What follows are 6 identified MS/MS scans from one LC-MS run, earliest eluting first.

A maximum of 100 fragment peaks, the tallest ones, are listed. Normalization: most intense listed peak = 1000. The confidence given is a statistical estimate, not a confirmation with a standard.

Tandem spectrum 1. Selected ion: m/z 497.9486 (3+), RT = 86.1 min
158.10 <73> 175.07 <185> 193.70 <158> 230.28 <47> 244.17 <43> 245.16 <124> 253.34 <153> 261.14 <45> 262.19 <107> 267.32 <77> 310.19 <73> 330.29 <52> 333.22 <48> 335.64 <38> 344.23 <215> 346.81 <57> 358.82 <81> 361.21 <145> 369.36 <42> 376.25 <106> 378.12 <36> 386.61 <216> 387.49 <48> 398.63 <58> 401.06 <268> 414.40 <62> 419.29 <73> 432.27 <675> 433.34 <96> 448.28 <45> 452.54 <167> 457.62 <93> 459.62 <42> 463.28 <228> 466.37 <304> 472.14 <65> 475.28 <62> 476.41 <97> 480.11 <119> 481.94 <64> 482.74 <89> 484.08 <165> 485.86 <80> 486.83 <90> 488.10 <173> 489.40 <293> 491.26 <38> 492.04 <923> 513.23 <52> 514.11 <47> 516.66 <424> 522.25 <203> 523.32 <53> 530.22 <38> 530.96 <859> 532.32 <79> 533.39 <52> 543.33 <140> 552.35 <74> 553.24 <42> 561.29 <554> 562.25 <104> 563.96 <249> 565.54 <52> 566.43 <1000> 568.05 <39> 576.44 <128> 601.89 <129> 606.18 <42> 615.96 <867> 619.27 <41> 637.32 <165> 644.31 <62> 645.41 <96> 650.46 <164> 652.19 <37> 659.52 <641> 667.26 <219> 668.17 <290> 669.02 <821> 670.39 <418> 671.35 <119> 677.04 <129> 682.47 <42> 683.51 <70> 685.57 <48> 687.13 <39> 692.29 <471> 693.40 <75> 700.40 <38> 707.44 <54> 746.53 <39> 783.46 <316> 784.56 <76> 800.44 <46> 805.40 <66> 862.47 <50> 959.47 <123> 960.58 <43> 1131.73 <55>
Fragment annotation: 175.07 y1, 262.19 y2, 361.21 y3, 432.27 y4, 561.29 y5, 692.29 y6, 346.81 y6²⁺, 805.40 y7, 862.47 y8, 959.47 y9, 480.11 y9²⁺, 193.70 b1²⁺, 800.44 b5, 401.06 b5²⁺, 466.37 b6²⁺, 530.96 b7²⁺, 1131.73 b8, 566.43 b8²⁺, 615.96 b9²⁺, 659.52 b10²⁺, 158.10 y1-NH3, 244.17 y2-H2O, 245.16 y2-NH3, 543.33 y5-H2O, 670.39 b4-NH3, 650.46 b10-H2O²⁺, 344.23 y3-NH3 or b4²⁺, 522.25 b7-NH3²⁺ or b7-H2O²⁺, 492.04 p-H2O³⁺, 433.34 y4+i, 562.25 y5+i, 671.35 b4-NH3+i, 693.40 y6+i, 960.58 y9+i
Best candidate: (+229.16)-RFPGLMEAVSR (0.99)
Modifications: a TMT 6/10/11-plex tag on the N-terminus; Error: +0.6 ppm; Bonds covered: 10 of 10

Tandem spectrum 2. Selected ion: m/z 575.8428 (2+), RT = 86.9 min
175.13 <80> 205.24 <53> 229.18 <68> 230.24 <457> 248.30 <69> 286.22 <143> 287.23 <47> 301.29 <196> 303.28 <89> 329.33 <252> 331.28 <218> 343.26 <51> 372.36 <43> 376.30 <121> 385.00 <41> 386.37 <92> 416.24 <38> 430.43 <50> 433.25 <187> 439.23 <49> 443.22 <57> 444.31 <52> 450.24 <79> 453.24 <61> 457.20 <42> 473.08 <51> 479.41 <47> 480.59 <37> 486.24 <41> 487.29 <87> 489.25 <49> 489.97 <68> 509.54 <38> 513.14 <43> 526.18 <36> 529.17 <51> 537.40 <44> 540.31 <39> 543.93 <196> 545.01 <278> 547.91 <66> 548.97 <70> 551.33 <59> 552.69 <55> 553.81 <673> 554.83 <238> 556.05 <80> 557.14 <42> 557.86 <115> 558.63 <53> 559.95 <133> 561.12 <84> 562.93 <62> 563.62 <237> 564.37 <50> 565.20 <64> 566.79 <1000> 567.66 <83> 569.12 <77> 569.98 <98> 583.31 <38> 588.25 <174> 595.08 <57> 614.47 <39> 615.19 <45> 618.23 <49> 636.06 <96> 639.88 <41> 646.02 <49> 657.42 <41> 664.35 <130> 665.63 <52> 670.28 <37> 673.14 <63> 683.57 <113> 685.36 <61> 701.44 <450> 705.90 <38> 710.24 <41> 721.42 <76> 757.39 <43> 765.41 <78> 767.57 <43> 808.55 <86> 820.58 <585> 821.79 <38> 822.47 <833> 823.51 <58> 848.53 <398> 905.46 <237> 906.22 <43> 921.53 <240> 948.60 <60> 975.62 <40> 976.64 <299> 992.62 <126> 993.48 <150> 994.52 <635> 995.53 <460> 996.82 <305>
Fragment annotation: 175.13 y1, 303.28 y3, 450.24 y4, 664.35 y6, 765.41 y7, 822.47 y8, 329.33 b1, 386.37 b2, 487.29 b3, 588.25 b4, 701.44 b5, 848.53 b6, 905.46 b7, 976.64 b8, 229.18 y2-NH3, 286.22 y3-NH3, 433.25 y4-NH3, 683.57 b5-H2O, 301.29 a1, 566.79 p-H2O²⁺, 823.51 y8+i
Best candidate: (+229.16)-VGTTIFGAR (0.99)
Modifications: a TMT 6/10/11-plex tag on the N-terminus; Error: +0.1 ppm; Bonds covered: 8 of 8

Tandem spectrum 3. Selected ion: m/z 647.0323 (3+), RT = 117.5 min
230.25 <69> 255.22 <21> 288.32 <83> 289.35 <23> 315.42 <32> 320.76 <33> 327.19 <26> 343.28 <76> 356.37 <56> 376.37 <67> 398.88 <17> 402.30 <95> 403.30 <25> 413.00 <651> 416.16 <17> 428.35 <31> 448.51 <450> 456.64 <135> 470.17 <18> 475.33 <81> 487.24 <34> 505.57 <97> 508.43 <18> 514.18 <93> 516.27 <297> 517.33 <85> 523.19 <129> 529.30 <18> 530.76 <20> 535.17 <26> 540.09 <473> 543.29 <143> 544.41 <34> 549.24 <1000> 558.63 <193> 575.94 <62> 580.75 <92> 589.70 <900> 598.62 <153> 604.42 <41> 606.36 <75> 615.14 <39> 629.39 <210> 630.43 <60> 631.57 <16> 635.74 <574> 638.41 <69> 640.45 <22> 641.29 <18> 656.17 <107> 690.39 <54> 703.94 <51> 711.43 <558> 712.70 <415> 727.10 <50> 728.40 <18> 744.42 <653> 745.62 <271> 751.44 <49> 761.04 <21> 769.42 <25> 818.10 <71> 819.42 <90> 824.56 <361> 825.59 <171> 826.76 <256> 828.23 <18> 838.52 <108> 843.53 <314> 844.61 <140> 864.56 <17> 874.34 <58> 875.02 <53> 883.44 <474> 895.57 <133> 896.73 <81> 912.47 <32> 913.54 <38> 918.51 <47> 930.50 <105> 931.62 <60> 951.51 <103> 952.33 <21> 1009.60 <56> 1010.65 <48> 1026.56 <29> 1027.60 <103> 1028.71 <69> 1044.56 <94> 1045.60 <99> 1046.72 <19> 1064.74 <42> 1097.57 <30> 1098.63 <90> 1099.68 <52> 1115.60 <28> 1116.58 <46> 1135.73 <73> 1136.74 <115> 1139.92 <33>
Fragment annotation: 288.32 y2, 402.30 y3, 516.27 y4, 629.39 y5, 744.42 y6, 843.53 y7, 930.50 y8, 1044.56 y9, 523.19 y9²⁺, 1115.60 y10, 558.63 y10²⁺, 428.35 b2, 543.29 b3, 640.45 b4, 711.43 b5, 824.56 b6, 413.00 b6²⁺, 895.57 b7, 448.51 b7²⁺, 1009.60 b8, 505.57 b8²⁺, 549.24 b9²⁺, 598.62 b10²⁺, 656.17 b11²⁺, 712.70 b12²⁺, 769.42 b13²⁺, 826.76 b14²⁺, 883.44 b15²⁺, 912.47 y8-H2O, 1026.56 y9-H2O, 1097.57 y10-H2O, 540.09 b9-H2O²⁺, 403.30 y3+i, 517.33 y4+i, 544.41 b3+i, 630.43 y5+i, 825.59 b6+i, 844.61 y7+i, 896.73 b7+i, 931.62 y8+i
Best candidate: (+229.16)-VVDPAIANSVDLNNIR (0.99)
Modifications: a TMT 6/10/11-plex tag on the N-terminus; Error: +0.7 ppm; Bonds covered: 14 of 15

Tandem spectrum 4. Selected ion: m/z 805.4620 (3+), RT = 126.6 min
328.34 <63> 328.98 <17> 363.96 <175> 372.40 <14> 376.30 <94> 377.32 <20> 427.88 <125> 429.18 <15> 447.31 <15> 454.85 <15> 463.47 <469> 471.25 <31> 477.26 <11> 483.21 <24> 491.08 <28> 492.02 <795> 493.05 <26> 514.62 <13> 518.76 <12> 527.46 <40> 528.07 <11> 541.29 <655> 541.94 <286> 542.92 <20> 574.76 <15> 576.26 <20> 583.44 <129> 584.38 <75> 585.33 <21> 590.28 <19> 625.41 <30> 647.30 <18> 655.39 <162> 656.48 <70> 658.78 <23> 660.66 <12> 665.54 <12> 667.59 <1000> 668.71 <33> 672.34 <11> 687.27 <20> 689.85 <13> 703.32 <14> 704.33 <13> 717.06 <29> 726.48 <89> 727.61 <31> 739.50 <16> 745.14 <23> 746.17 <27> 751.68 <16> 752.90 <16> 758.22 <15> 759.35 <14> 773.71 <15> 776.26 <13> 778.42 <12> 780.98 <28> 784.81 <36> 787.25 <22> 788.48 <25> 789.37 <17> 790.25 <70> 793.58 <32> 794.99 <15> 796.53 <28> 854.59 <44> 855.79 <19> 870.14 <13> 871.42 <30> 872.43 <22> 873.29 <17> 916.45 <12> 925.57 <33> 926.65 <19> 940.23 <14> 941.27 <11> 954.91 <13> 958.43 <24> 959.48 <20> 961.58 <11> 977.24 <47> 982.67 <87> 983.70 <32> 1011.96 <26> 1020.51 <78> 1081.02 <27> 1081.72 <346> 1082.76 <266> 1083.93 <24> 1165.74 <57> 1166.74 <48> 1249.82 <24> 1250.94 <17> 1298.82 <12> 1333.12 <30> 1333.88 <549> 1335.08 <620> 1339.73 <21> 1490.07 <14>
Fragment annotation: 376.30 y1, 463.47 y2, 1165.74 y8, 583.44 y8²⁺, 1333.88 y10, 667.59 y10²⁺, 717.06 y11²⁺, 780.98 y13²⁺, 471.25 b3, 655.39 b5, 726.48 b6, 363.96 b6²⁺, 854.59 b7, 427.88 b7²⁺, 925.57 b8, 982.67 b9, 492.02 b9²⁺, 1081.72 b10, 541.29 b10²⁺, 1249.82 b12, 625.41 b12²⁺, 377.32 y1+i, 656.48 b5+i, 727.61 b6+i, 926.65 b8+i, 983.70 b9+i, 1082.76 b10+i, 1166.74 y8+i, 1250.94 b12+i
Best candidate: (+229.16)-VAALAAQAGVPAPEYEALSK(+229.16) (0.99)
Modifications: a TMT 6/10/11-plex tag on the N-terminus and a TMT 6/10/11-plex tag on K20; Error: +0.8 ppm; Bonds covered: 10 of 19

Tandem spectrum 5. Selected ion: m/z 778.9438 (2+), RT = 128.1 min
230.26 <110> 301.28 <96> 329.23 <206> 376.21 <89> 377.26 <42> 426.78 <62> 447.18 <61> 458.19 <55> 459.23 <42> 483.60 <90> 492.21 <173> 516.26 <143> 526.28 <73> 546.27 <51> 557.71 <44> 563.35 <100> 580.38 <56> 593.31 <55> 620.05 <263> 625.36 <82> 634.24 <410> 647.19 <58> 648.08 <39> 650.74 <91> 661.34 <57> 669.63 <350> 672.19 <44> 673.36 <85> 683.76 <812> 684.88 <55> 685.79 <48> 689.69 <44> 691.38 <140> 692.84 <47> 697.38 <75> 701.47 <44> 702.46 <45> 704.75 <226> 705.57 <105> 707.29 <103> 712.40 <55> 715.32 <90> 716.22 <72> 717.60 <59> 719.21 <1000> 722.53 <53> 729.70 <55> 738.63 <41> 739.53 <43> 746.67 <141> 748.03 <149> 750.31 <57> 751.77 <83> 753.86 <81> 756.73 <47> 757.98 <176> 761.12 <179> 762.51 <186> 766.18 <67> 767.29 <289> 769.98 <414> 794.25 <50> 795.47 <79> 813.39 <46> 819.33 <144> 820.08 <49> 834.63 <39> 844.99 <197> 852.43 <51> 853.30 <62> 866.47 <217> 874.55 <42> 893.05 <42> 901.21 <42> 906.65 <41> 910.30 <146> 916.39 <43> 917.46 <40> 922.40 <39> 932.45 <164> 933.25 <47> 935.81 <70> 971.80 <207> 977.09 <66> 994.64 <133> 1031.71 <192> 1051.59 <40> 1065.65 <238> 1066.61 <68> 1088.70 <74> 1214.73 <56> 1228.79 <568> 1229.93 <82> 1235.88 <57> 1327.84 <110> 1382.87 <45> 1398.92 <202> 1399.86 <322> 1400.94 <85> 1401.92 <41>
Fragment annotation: 526.28 y4, 625.36 y5, 795.47 y7, 866.47 y8, 994.64 y9, 1065.65 y10, 1228.79 y11, 329.23 b1, 492.21 b2, 563.35 b3, 691.38 b4, 762.51 b5, 819.33 b6, 932.45 b7, 1031.71 b8, 1088.70 b9, 1235.88 b10, 1382.87 b11, 673.36 b4-H2O, 301.28 a1, 769.98 p-H2O²⁺, 933.25 b7+i, 1066.61 y10+i, 1229.93 y11+i
Best candidate: (+229.16)-VYAQAGLVGFFR (0.99)
Modifications: a TMT 6/10/11-plex tag on the N-terminus; Error: +1.1 ppm; Bonds covered: 11 of 11

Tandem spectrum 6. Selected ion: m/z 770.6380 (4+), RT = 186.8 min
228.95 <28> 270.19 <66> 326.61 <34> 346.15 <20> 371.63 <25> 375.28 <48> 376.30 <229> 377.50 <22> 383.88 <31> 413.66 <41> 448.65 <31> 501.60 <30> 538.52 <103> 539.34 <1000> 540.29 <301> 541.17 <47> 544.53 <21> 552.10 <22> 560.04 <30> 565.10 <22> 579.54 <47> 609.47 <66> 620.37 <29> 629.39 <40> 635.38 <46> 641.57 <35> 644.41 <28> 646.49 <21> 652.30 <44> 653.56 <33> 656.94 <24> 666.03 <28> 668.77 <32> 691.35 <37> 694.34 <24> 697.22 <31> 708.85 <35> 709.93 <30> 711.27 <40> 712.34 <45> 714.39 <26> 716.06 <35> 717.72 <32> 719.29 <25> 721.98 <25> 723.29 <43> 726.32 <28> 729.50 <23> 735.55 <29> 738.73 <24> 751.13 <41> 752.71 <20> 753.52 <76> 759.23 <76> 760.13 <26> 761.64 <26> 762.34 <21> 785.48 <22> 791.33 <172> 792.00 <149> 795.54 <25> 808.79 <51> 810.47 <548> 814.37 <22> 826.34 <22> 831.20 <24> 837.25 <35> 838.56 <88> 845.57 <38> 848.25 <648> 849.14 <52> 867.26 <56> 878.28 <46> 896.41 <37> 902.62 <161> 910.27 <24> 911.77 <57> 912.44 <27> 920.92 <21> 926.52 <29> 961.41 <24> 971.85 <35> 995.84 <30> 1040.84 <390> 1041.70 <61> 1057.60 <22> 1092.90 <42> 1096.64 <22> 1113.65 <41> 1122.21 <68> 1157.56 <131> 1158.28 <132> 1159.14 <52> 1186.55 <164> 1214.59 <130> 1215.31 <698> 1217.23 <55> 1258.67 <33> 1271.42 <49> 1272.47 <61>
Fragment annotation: 376.30 y1, 539.34 y2, 726.32 b5, 896.41 b7, 1040.84 b16²⁺, 1157.56 b18²⁺, 1214.59 b20²⁺, 377.50 y1+i, 540.29 y2+i
Best candidate: (+229.16)-NGPVEVAFDVYEDFMHYAGGIYK(+229.16) (0.99)
Modifications: a TMT 6/10/11-plex tag on the N-terminus and a TMT 6/10/11-plex tag on K23; Error: +0.8 ppm; Bonds covered: 7 of 22

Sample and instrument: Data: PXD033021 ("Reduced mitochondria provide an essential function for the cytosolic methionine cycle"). Sample species: Paratrimastix pyriformis. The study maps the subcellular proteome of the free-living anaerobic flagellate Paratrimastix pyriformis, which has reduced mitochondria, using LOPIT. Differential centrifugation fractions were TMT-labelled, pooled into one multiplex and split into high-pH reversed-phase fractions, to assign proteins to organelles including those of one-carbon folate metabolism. Sample conditions: material: cells; tmt channels: differential centrifugation subcellular fractions (LOPIT). Peptides were generated by digestion with trypsin. Acquisition details: instrument Orbitrap Fusion, fragmentation CID. The fragment scans are low resolution (about ±0.5 m/z).